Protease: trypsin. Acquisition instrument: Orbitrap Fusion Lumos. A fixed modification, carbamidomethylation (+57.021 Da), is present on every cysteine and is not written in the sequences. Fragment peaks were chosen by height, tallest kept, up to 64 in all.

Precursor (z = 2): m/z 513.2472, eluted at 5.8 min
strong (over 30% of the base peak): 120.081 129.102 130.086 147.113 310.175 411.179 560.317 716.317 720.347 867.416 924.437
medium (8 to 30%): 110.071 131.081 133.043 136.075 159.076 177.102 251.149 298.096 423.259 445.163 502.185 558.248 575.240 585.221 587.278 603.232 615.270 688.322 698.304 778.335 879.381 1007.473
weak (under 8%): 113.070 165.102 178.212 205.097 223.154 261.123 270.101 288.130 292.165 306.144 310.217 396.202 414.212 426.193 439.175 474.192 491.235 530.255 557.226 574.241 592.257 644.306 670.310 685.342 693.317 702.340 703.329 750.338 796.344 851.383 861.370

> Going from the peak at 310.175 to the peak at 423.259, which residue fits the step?
Observed difference: 113.084. Matching residue: leucine or isoleucine (L/I). Residue mass: 113.084.

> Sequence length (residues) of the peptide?
A total of 8 residues.

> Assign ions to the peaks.
147.113 → y1 +K
310.175 → y2 +Y
423.259 → y3 +L
560.317 → y4 +H
720.347 → y5 +C
867.416 → y6 +F
924.437 → y7 +G
159.076 → b2 +TG
306.144 → b3 +F
603.232 → b5 +CH
716.317 → b6 +L
879.381 → b7 +Y
129.102 → y1-H2O
130.086 → y1-NH3
292.165 → y2-H2O
288.130 → b3-H2O
585.221 → b5-H2O
698.304 → b6-H2O
861.370 → b7-H2O
131.081 → a2
575.240 → a5
688.322 → a6
851.383 → a7
177.102 → int GF-CO
205.097 → int GF
223.154 → int HL-CO
251.149 → int HL
270.101 → int CH-CO
298.096 → int CH
411.179 → int CHL
414.212 → int HLY
445.163 → int FCH
502.185 → int GFCH
558.248 → int FCHL
574.241 → int CHLY
110.071 → Imm-H
120.081 → Imm-F
133.043 → Imm-C(cam)
136.075 → Imm-Y

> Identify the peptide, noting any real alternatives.
  TGFCHLYK	99%

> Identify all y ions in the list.
y1, y2, y3, y4, y5, y6 and y7.